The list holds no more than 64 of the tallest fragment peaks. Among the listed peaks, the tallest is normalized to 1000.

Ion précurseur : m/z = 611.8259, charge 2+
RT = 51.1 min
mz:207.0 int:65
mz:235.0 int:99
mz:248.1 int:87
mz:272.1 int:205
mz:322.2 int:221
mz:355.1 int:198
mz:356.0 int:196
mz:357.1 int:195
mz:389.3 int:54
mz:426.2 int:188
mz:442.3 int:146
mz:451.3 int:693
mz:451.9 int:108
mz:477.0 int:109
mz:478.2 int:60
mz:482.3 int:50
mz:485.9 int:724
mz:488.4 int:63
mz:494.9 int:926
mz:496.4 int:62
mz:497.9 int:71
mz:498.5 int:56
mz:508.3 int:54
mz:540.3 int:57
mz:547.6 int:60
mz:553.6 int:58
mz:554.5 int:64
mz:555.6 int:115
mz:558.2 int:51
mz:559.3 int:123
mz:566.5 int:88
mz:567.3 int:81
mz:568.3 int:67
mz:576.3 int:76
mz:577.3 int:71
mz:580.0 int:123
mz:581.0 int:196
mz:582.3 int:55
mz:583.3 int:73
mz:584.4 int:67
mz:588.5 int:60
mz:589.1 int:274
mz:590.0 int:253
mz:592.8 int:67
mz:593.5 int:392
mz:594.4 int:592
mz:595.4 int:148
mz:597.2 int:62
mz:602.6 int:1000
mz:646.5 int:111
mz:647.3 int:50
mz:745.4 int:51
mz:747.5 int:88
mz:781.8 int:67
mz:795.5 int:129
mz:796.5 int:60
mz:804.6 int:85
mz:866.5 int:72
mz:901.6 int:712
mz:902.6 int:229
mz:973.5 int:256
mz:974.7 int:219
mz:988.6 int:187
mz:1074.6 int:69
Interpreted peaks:
- y3 +TLR, 389.3
- y4 +V, 488.4
- y6 +GT, 646.5
- y7 +T, 747.5
- y8 +G, 804.6
- y9 +P, 901.6
- y9++, 451.3
- y10 +S, 988.6
- y10++, 494.9
- b2 +YA, 235.0
- b3 +S, 322.2
- y10-H2O++, 485.9
- b6-H2O, 559.3
- a2, 207.0
- prec-H2O++, 602.6
- y6 M+1, 647.3
- y9 M+1, 902.6
ID: YASPGTGTVTLR 99%
Formula: C53H87N15O18 | Theoretical neutral mass: 1221.6354 Da | Error: +1.5 ppm | Matched intensity: 48% | Cleavages seen: 7 of 11 | Taxon: Myxococcus xanthus | Precursor neutral mass: 1221.637 Da

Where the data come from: Sample source (organism): Myxococcus xanthus DK 1622. Experimental condition: strain: DK1622; material: colony cells from interaction zone; medium: CTT agar (1.5%); pairing: wild type with wild type (non-boundary); genotype: wild type. Protease: trypsin. Precursors were fragmented using CID; instrument: LTQ Orbitrap Velos. Fragment masses are of low resolution, good to about 0.5 m/z.